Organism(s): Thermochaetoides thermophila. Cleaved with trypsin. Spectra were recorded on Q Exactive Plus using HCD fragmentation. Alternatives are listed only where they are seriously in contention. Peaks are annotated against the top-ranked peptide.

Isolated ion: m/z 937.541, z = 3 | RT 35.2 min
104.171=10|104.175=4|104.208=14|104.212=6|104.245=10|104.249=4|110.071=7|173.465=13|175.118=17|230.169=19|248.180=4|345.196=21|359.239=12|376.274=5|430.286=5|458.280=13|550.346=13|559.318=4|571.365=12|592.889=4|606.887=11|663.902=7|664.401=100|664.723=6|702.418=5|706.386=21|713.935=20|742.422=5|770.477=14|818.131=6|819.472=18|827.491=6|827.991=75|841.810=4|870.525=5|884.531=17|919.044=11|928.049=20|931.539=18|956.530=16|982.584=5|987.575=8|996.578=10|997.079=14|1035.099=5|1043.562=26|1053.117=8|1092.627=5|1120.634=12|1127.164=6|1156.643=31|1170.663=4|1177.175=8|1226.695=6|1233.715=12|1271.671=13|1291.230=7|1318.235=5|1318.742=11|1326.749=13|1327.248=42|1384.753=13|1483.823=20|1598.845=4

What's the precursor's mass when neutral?
2809.601 Da, which is the difference m/z − 1.00728 multiplied by 3.

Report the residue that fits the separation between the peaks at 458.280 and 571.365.
Between the peaks lies a gap of 113.085, matching leucine or isoleucine (L/I), for which the residue mass is 113.084.

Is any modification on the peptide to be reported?
Yes, this peptide carries a TMT 6/10/11-plex tag on the N-terminus and a TMT 6/10/11-plex tag on K6.

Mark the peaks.
175.118 [y1 +R] | 359.239 [y3 +AI] | 559.318 [y5 +AE] | 706.386 [y6 +F] | 819.472 [y7 +I] | 956.530 [y8 +H] | 1043.562 [y9 +S] | 1156.643 [y10 +I] | 1271.671 [y11 +D] | 1384.753 [y12 +L] | 1483.823 [y13 +V] | 1598.845 [y14 +D] | 1035.099 [y16^2+ +K(+229.16)L] | 1120.634 [y18^2+ +GN] | 1177.175 [y19^2+ +L] | 1233.715 [y20^2+ +L] | 345.196 [b1 +(+229.16)-D] | 458.280 [b2 +L] | 571.365 [b3 +L] | 742.422 [b5 +GN] | 550.346 [b6^2+ +K(+229.16)] | 606.887 [b7^2+ +L] | 664.401 [b8^2+ +D] | 713.935 [b9^2+ +V] | 770.477 [b10^2+ +L] | 827.991 [b11^2+ +D] | 884.531 [b12^2+ +I] | 928.049 [b13^2+ +S] | 996.578 [b14^2+ +H] | 1053.117 [b15^2+ +I] | 1226.695 [b18^2+ +FAE] | 1318.742 [b20^2+ +AI] | 919.044 [b13-H2O^2+] | 987.575 [b14-H2O^2+] | 430.286 [a2] | 931.539 [precursor-H2O^3+] | 110.071 [Imm-H] | 230.169 [cleaved tag] | 997.079 [b14^2+ iso1]

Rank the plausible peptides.
1. (+229.16)-DLLGNK(+229.16)LDVLDISHIFAEAIR 0.99

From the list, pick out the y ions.
y1, y3, y5, y6, y7, y8, y9, y10, y11, y12, y13, y14, y16, y18, y19 and y20.

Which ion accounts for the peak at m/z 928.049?
The identity of the m/z 928.049 peak is b13^2+: the first 13 residues (DLLGNKLDVLDIS), charge 2+.

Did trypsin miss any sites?
1, C-terminal to K6.

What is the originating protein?
ribose-phosphate diphosphokinase (CTHT_0004740, G0RXY6, Chaetomium thermophilum), residues 400 to 420.